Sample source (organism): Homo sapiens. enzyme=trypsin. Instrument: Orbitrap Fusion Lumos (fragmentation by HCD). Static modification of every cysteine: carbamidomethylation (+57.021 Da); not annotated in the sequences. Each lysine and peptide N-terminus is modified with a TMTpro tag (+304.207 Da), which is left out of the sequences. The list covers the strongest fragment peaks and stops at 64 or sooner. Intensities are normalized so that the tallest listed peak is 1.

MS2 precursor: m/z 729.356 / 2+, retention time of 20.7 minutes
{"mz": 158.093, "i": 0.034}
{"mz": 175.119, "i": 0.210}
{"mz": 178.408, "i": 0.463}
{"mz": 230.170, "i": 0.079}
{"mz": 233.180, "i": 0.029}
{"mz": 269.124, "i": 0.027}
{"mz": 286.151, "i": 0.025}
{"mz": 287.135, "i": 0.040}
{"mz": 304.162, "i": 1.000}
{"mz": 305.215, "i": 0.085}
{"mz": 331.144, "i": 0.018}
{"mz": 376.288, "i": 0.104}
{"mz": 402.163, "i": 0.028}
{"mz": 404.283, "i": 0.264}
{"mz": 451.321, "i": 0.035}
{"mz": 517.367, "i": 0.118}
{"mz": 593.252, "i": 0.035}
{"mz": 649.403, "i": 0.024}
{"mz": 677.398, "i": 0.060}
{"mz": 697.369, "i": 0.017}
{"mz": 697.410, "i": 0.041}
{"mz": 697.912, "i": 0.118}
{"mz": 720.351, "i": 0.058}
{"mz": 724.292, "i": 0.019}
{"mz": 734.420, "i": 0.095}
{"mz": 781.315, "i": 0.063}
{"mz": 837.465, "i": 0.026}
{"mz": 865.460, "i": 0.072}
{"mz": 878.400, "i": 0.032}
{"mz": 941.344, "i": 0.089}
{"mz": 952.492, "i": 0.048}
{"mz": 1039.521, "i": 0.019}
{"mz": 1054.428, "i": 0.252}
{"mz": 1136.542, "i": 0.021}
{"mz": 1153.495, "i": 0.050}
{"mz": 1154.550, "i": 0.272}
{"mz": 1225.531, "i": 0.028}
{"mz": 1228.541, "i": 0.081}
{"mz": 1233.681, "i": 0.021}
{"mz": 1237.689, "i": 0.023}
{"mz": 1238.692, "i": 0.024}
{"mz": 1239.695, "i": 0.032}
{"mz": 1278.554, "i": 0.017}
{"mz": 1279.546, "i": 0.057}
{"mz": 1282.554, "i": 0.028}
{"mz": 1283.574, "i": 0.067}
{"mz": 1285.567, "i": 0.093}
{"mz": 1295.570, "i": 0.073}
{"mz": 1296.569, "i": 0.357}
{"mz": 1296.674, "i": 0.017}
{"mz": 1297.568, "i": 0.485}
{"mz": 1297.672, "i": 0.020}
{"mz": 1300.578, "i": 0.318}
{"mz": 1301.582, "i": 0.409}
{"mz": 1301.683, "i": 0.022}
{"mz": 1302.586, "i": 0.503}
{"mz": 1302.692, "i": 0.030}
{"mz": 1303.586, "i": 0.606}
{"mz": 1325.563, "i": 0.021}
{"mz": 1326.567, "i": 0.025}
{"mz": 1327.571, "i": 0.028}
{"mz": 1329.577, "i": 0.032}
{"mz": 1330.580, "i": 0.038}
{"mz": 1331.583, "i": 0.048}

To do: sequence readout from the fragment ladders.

Precursor: m/z 729.356; charge: 2+; neutral mass: 1456.697 Da.

y series read C-terminus first; origin at water plus a proton (19.018):
y1 175.119: +156.101 = R
y2 304.162: +129.043 = E
y(n) 593.252: +289.090 = a gap (could be C(+57.02) + E, in either order)
y(n) 724.292: +131.040 = M
y(n) 781.315: +57.023 = G
y(n) 941.344: +160.029 = C(+57.02)
y(n) 1054.428: +113.084 = L/I
End of the y ladder to MH+: 403.28 = V with the terminal +304.21

b ladder, starting at 1.007 for a proton, read from the N-terminus:
b1 404.283: +403.276 = V with the terminal +304.21
b2 517.367: +113.084 = L/I
b3 677.398: +160.031 = C(+57.02)
b4 734.420: +57.022 = G
b5 865.460: +131.040 = M
b6 952.492: +87.032 = S
b7 1039.521: +87.029 = S
b8 1154.550: +115.029 = D
Last b -> MH+ - H2O (whole peptide): 285.14 = a gap (could be E + R, or V + W, in either order)

VLCGMSSDER is the matched peptide, and its calculated mass is 1456.697 Da. The ladders do not distinguish L from I.

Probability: 99%
Matched peaks: y2+ = 304.162, b8+ = 1154.550, b1+ = 404.283, y9+ = 1054.428, y1+ = 175.119, b2+ = 517.367, a1+ = 376.288, b4+ = 734.420, y8+ = 941.344, cleaved tag = 305.215, b5+ = 865.460, y7+ = 781.315, b3+ = 677.398, prec-H2O++ = 720.351, b6+ = 952.492, y2-NH3+ = 287.135, y5+ = 593.252, y1-NH3+ = 158.093, y3-NH3+ = 402.163, a5+ = 837.465, y2-H2O+ = 286.151, a3+ = 649.403, b8-H2O+ = 1136.542, b7+ = 1039.521, y6+ = 724.292, internal LCG = 331.144